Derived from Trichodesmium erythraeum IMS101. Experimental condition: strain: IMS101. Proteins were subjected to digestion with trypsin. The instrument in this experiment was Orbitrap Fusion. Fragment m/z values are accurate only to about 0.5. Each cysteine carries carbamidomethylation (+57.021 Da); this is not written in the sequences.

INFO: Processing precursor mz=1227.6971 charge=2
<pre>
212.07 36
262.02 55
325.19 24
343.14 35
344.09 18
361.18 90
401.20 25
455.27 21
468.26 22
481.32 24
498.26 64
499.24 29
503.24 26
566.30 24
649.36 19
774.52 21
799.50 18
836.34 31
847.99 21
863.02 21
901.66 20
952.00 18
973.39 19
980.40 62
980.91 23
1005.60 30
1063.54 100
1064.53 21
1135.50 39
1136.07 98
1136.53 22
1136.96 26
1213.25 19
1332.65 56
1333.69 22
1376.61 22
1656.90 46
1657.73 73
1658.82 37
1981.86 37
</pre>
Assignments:
y3 +PER 401.20
y4 +P 498.26
y10 1063.54
y13 +GVI 1332.65
y16 +PNL 1656.90
b2 +NF 262.02
b3 +V 361.18
b3-H2O 343.14
y4 isotope 499.24
y10 isotope 1064.53
y13 isotope 1333.69
Top candidate: NFVLPNLPNLGVIPVGQALPPER
Confidence in the match: very likely
Next best: none
Modifications: none; Formula: C114H184N30O30; Theoretical neutral mass: 2453.3795 Da